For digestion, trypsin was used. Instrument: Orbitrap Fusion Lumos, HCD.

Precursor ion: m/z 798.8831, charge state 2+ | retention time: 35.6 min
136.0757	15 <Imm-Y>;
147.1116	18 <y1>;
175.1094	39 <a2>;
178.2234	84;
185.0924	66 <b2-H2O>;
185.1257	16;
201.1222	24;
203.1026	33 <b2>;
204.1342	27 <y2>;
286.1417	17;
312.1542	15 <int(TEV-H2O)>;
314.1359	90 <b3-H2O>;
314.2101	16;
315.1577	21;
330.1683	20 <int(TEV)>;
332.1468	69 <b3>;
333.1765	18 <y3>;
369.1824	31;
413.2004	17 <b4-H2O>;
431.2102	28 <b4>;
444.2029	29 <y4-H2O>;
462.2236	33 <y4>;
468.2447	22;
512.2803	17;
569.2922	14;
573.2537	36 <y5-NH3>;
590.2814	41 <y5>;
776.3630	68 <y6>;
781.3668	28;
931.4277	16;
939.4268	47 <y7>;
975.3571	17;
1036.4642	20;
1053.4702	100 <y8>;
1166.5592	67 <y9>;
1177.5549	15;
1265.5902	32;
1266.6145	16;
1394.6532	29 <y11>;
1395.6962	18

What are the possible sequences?
TTEVINYWQEEGK
Probability: 0.99
Competing matches: n/a

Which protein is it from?
Small ribosomal subunit protein cS23 (ycf65, Q1XDD6, Pyropia yezoensis), residues 72 to 84 (shared; other genes: 1).

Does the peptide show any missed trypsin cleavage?
Missed cleavages: none.

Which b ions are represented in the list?
b2, b3 and b4.